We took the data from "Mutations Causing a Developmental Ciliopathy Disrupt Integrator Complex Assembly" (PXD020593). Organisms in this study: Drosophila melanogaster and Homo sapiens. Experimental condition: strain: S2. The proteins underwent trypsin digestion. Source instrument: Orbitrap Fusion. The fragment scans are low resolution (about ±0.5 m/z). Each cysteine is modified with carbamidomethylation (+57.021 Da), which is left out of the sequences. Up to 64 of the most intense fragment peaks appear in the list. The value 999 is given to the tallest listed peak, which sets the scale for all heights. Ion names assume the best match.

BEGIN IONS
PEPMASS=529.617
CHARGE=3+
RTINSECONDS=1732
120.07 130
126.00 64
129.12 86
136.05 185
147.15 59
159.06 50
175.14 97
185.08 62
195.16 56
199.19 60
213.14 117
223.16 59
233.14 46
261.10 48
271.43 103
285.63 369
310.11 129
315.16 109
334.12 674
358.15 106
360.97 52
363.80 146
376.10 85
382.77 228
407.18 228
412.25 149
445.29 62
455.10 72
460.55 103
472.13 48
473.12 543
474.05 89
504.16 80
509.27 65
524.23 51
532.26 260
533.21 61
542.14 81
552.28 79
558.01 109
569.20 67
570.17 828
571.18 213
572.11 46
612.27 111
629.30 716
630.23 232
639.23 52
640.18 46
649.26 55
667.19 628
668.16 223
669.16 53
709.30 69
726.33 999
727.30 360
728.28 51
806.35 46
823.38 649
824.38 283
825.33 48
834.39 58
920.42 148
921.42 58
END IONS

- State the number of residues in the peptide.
  14 amino acid residues.

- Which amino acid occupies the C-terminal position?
  Residue: arginine (R).

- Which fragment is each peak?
  m/z 175.14: y(1)
m/z 532.26: y(4)
m/z 629.30: y(5)
m/z 315.16: y(5)²⁺
m/z 726.33: y(6)
m/z 363.80: y(6)²⁺
m/z 823.38: y(7)
m/z 412.25: y(7)²⁺
m/z 920.42: y(8)
m/z 460.55: y(8)²⁺
m/z 509.27: y(9)²⁺
m/z 558.01: y(10)²⁺
m/z 213.14: b(2)
m/z 376.10: b(3)
m/z 473.12: b(4)
m/z 570.17: b(5)
m/z 285.63: b(5)²⁺
m/z 667.19: b(6)
m/z 334.12: b(6)²⁺
m/z 382.77: b(7)²⁺
m/z 612.27: y(5)-NH3
m/z 709.30: y(6)-NH3
m/z 806.35: y(7)-NH3
m/z 358.15: b(3)-H2O
m/z 455.10: b(4)-H2O
m/z 649.26: b(6)-H2O
m/z 185.08: a(2)
m/z 542.14: a(5)
m/z 639.23: a(6)
m/z 120.07: imm(F)
m/z 136.05: imm(Y)
m/z 474.05: b(4) iso1
m/z 533.21: y(4) iso1
m/z 571.18: b(5) iso1
m/z 630.23: y(5) iso1
m/z 668.16: b(6) iso1
m/z 727.30: y(6) iso1
m/z 824.38: y(7) iso1
m/z 921.42: y(8) iso1

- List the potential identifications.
    DPYPPPPPPPPFLR - 0.99

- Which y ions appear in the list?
  y1, y4, y5, y6, y7, y8, y9 and y10.

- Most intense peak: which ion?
  The ion y(6) gives the peak at m/z 726.33; it corresponds to the last 6 residues (PPPFLR), charge 1+.